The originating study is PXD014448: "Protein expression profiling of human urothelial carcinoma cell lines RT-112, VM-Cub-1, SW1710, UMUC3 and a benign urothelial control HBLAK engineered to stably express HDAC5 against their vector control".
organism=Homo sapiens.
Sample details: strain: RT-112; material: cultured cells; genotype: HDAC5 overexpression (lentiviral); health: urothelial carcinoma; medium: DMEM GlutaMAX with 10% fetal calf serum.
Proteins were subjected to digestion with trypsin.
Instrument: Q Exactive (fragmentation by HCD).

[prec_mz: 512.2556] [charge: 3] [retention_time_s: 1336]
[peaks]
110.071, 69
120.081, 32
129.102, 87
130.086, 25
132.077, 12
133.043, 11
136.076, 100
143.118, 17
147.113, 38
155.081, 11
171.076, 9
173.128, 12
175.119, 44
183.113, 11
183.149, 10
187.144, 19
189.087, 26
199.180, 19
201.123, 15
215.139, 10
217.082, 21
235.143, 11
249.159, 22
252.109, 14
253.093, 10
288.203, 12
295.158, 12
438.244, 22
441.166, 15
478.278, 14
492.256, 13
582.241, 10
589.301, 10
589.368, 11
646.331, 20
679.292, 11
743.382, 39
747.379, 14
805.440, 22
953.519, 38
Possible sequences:
#1 IGC(cam)NHPLPGPGPYR, fairly confident, 90%
Molecular formula: C68H103N21O18S | Monoisotopic mass: 1533.7511 Da | Precursor mass error: -4.0 ppm | Share of listed intensity explained: 45% | Cleavages seen: 7 of 13 | Organism: Homo sapiens
Matched peaks:
110.071: immonium H
133.043: immonium C(cam)
136.076: immonium Y
143.118: a2+
155.081: internal PG
175.119: y1+
252.109: internal NH
295.158: y5++
492.256: y4+
582.241: b5+
646.331: y6+
679.292: b6+
743.382: y7+
953.519: y9+